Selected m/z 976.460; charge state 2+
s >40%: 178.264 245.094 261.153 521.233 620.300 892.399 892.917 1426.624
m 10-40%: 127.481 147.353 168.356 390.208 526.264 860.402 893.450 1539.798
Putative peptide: PAPM(ox)ISDDVYNIVMENK (90%)
Modifications: oxidation on M4
Formula: C84H134N20O29S2
Calculated monoisotopic mass: 1950.9067 Da
Explained intensity: 63%
Cleavages seen: 5 of 16
Identified fragments: int. PM(ox) 245.094, y2+ 261.153, y4+ 521.233, b5+ 526.264, y5+ 620.300, y15-CH4SO++ 860.402, y15++ 892.399, y12+ 1426.624

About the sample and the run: Conditions of this sample: organism: Saccharomyces cerevisiae. Proteins were subjected to digestion with trypsin. Fragmentation | HCD.